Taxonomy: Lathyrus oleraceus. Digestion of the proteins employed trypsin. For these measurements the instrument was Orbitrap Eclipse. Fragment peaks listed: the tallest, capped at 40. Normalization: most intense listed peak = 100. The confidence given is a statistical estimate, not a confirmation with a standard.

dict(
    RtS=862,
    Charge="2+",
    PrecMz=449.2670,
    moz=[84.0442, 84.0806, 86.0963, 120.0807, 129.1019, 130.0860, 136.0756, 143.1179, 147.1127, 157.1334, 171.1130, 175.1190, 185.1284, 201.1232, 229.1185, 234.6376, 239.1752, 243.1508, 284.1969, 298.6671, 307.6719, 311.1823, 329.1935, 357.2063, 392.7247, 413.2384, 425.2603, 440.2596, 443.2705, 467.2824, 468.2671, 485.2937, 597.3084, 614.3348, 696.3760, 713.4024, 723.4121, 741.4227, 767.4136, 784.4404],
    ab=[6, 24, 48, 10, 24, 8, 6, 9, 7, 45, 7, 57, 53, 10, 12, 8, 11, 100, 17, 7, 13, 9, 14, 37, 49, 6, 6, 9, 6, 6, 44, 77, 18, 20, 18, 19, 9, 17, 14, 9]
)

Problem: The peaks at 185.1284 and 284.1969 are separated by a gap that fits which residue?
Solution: The difference is 99.0685, which corresponds to valine (V), residue mass 99.0684.

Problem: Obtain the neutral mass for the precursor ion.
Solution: M = (m/z − 1.00728) × 2 = 896.519 Da.

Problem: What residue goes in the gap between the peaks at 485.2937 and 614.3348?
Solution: The residue mass of glutamate (E) is 129.0426, which matches the gap of 129.0411.

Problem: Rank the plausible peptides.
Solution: LAVEPGRR
Confidence: 0.99
Also possible: none

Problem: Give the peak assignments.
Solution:
243.1508 y4++
485.2937 y4+
175.1190 y1+
185.1284 b2+
392.7247 y7++
86.0963 immonium L/I
157.1334 a2+
468.2671 y4-NH3+
357.2063 y6++
614.3348 y5+
713.4024 y6+
597.3084 y5-NH3+
696.3760 y6-NH3+
284.1969 b3+
767.4136 y7-NH3+
307.6719 y5++
229.1185 int VE
201.1232 int VE-CO
143.1179 int AV-CO
723.4121 b7+
784.4404 y7+
311.1823 int PGR
440.2596 prec-H2O++
234.6376 y4-NH3++
298.6671 y5-H2O++
171.1130 int AV
84.0442 immonium E-H2O
413.2384 b4+
467.2824 y4-H2O+

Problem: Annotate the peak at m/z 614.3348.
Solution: m/z 614.3348 is identified as y5+, representing the last 5 residues (EPGRR), charge 1+.

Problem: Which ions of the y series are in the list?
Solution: y1, y4, y5, y6 and y7.

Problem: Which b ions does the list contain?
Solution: b2, b3, b4 and b7.

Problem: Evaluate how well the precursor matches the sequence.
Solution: Calculated m/z: 449.2669; error: +0.3 ppm.